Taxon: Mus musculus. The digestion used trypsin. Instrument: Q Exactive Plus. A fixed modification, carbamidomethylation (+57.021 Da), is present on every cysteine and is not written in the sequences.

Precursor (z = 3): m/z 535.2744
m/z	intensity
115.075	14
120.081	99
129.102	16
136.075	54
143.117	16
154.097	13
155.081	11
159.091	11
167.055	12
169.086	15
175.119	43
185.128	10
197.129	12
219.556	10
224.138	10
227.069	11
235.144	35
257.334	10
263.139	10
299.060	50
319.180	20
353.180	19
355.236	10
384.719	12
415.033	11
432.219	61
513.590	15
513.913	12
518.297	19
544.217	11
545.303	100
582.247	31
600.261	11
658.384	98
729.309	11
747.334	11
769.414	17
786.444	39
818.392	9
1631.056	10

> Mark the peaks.
* 175.119 = y1
* 432.219 = y3
* 545.303 = y4
* 658.384 = y5
* 786.444 = y6
* 600.261 = b5
* 747.334 = b6
* 769.414 = y6-17
* 384.719 = y6-18(2+)
* 224.138 = b2-18
* 353.180 = b3-17
* 582.247 = b5-18
* 120.081 = immonium F

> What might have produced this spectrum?
QLQDDFAQLLQER, almost certain, 99%

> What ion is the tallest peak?
m/z: 545.303 | Ion: y4 | Description: the last 4 residues (LQER), charge 1+

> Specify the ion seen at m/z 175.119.
The ion y1 accounts for m/z 175.119: the last residue (R), charge 1+.

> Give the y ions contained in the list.
y1, y3, y4, y5 and y6.

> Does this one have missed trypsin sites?
Count: 0.